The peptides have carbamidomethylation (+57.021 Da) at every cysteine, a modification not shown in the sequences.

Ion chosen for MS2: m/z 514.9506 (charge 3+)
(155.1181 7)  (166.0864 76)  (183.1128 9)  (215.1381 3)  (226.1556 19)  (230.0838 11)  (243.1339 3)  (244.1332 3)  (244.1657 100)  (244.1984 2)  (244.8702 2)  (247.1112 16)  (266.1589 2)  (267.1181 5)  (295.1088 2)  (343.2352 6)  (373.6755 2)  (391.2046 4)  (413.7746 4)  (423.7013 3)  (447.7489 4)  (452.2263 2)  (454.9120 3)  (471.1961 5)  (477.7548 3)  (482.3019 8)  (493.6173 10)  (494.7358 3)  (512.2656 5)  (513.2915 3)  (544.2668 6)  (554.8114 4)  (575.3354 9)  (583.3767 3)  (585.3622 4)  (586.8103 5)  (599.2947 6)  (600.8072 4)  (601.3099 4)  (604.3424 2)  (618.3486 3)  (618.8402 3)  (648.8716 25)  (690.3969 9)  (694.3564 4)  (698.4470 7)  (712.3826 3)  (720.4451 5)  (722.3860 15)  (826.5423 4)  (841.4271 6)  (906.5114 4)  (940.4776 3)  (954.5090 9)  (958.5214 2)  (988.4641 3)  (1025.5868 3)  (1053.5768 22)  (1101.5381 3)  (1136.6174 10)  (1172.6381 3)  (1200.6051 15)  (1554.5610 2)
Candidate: VM[+15.9949]FGEHKIEIVPK
Confidence in the match: confident, 99%
Chemical formula: C71H115N17O19S
Error: +1.5 ppm
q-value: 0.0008
Source protein: Vitellogenin (RvY_01073-1, A0A1D1UL42)
Species: Ramazzottius varieornatus
Cleavage: one end was not made by the enzyme
Order not shown by the fragments: G4-E5, P12-K13
Identified fragments:
mz,ion
183.1128,b2-CH4SO
215.1381,internal-IE-CO
226.1556,y2-H2O
243.1339,internal-IE
244.1657,y2
247.1112,b2
267.1181,internal-M[+15.9949]F-CO
295.1088,internal-M[+15.9949]F
343.2352,y3
413.7746,y7²⁺
452.2263,internal-GEHK
471.1961,internal-FGEH
482.3019,y8²⁺
493.6173,p-CH4SO³⁺
544.2668,b9²⁺
575.3354,y10²⁺
585.3622,y5
600.8072,b10²⁺
601.3099,b10²⁺ isotope
648.8716,y11²⁺
698.4470,y6
722.3860,y12²⁺
826.5423,y7
940.4776,b8-H2O
1136.6174,b10-CH4SO
1200.6051,b10

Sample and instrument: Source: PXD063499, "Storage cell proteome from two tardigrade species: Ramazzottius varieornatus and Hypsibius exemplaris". Species listed for the study: Ramazzottius varieornatus and Hypsibius exemplaris. Conditions of this sample: material: storage cells; treatment: starved 48 h. The enzyme used for digestion was trypsin. Note that the data were acquired on Orbitrap Exploris 480 with HCD fragmentation.